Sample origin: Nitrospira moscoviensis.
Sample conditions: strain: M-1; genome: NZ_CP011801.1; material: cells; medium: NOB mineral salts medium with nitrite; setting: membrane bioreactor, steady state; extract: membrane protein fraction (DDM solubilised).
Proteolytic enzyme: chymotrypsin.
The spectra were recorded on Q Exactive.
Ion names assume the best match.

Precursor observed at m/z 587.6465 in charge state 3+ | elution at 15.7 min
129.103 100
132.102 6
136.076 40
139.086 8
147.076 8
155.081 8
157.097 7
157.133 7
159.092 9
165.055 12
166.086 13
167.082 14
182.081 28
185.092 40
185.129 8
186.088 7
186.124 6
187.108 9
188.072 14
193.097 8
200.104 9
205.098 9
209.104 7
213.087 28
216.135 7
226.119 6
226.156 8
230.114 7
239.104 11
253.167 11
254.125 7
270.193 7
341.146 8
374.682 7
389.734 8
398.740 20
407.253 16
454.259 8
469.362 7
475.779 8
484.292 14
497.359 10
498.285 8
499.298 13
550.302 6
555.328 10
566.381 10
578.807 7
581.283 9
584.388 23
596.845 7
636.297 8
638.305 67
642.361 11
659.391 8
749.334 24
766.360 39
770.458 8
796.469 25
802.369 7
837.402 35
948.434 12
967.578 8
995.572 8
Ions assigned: 205.098 y(1) +W | 581.283 y(4) +GRY | 638.305 y(5) +G | 766.360 y(6) +Q | 837.402 y(7) +A | 270.193 b(2) +IR | 497.359 b(4) +KV | 584.388 b(5) +S | 796.469 b(7) +PD | 398.740 b(7)(2+) | 995.572 b(9) +QA | 498.285 b(9)(2+) | 254.125 y(3)-NH3(2+) | 749.334 y(6)-NH3 | 948.434 y(8)-NH3 | 253.167 b(2)-NH3 | 566.381 b(5)-H2O | 389.734 b(7)-H2O(2+) | 454.259 b(8)-NH3(2+) | 469.362 a(4) | 157.097 internal SP-CO | 167.082 internal SP-H2O | 185.092 internal SP | 186.088 internal QG | 187.108 internal VS | 200.104 internal QA | 213.087 internal PD | 341.146 internal PDQ | 136.076 Imm-Y | 159.092 Imm-W
Best hit: IRKVSPDQAQGGRYW (confident)
Theoretical neutral mass: 1759.9118 Da; Mass error: +3.3 ppm; Intensity explained: 56%; Cleavages seen: 9 of 14; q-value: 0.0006; Neutral mass: 1759.918 Da